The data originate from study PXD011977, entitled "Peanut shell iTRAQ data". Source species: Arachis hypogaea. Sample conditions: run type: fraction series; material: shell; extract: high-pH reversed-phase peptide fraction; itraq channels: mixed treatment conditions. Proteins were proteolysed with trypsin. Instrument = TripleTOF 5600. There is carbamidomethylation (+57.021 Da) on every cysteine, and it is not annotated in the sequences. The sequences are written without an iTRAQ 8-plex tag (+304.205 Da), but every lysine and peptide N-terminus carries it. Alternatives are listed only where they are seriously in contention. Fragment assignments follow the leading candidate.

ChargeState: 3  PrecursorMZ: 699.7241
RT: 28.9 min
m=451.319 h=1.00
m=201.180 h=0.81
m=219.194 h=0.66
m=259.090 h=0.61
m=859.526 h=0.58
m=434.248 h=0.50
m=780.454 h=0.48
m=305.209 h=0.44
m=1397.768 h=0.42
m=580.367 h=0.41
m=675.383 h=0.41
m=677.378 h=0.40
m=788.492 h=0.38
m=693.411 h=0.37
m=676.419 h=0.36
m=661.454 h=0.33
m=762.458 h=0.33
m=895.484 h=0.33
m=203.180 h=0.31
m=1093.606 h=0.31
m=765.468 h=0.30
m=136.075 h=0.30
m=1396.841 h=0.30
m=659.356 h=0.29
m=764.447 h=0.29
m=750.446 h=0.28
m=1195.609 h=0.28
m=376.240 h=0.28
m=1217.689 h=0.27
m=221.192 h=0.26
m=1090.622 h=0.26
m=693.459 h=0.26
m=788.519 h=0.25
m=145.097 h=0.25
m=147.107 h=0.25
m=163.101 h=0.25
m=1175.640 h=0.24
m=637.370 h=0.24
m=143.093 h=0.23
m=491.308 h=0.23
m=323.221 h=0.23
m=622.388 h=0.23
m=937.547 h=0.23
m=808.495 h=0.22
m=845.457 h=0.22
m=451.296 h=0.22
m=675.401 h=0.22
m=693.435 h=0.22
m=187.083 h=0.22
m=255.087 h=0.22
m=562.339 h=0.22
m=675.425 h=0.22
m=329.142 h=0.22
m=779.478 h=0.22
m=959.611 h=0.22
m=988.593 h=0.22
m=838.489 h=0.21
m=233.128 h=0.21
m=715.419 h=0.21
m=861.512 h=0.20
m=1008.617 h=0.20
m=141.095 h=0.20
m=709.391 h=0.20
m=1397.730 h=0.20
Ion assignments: 451.319 [y1], 580.367 [y2], 622.388 [b3], 659.356 [y9++], 675.425 [b4-H2O], 676.419 [y3-NH3], 693.435 [b4], 762.458 [b5-H2O], 780.454 [b5]
Peptide: VFAASPPDSVELEK
Conf.: fairly confident
Modified residues: only the fixed ones; Precursor mass error: -5.3 ppm; Backbone bonds with an ion: 5 of 13; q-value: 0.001; Observed mass: 2096.150 Da; Stretches of unproven order: V1-A3, P6-L12